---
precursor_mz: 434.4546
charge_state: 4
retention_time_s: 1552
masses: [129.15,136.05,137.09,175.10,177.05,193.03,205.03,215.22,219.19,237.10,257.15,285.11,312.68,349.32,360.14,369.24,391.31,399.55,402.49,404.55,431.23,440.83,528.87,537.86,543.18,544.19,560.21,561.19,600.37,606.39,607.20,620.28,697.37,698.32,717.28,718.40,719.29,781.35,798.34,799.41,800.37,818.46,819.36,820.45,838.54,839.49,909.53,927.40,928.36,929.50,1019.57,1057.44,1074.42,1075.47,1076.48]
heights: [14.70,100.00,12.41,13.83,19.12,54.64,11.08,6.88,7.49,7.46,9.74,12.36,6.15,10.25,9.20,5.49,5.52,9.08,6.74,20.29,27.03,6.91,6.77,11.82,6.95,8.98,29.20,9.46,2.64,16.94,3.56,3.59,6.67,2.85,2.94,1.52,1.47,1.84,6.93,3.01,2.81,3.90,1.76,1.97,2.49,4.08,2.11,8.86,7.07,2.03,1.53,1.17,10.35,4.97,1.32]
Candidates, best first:
  GYGFVHFETHEAANR [confident]
Elemental formula: C78H107N23O23 | Error: -1.0 ppm | Intensity explained: 67% | Bonds covered: 10 of 14 | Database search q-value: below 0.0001 | Residues whose order the peaks leave open: Y2-V5, A13-N14
Fragment assignments: 136.05 imm Y, 175.10 y(1), 193.03 a(2), 349.32 y(6)++, 360.14 y(3), 399.55 y(7)++, 404.55 b(7)++ or y(10)+++, 431.23 y(4), 528.87 y(9)-H2O++, 537.86 y(9)++, 543.18 y(5)-NH3, 560.21 y(5), 561.19 y(5) M+1, 606.39 y(10)++, 697.37 y(6), 698.32 y(6) M+1, 798.34 y(7), 799.41 y(7) M+1, 839.49 y(14)++, 927.40 y(8), 1074.42 y(9), 1075.47 y(9) M+1

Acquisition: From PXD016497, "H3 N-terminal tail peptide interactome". organism=Xenopus laevis. Sample details: material: egg extract; extract: biotinylated H3.3 N-terminal tail peptide pull-down, streptavidin beads. Protein cleavage by trypsin. Instrument used: Orbitrap Fusion. Fragmentation used: HCD. Fragment masses are of low resolution, good to about 0.5 m/z.